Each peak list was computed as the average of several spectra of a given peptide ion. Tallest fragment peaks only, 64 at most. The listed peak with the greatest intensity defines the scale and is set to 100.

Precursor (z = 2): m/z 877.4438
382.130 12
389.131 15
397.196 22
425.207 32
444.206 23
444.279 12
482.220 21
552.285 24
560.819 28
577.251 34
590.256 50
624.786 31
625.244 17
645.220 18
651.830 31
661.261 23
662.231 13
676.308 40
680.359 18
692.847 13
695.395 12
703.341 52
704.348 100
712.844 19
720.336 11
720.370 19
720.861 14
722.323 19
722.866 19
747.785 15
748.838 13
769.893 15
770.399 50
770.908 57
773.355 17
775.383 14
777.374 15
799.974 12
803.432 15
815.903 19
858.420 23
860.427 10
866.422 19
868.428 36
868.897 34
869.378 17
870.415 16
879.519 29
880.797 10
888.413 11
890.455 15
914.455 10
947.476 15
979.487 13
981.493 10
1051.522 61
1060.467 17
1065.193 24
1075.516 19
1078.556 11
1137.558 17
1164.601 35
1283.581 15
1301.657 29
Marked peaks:
- y5, 577.251
- y6 +V, 676.308
- y7 +V, 775.383
- y9 +YL, 1051.522
- y10 +I, 1164.601
- y11 +H, 1301.657
- y13^2 +DH, 777.374
- b5, 590.256
- b6 +I, 703.341
- b8 +YL, 979.487
- b9 +V, 1078.556
- parent-H2O^2, 868.428
Possible sequences:
* VTDHHIYLVVNAGC(+57.02)R | confident
Modifications: carbamidomethylation on C14 | Monoisotopic mass: 1752.8730 Da

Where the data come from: Sample species: Zea mays. The data were collected using CID fragmentation.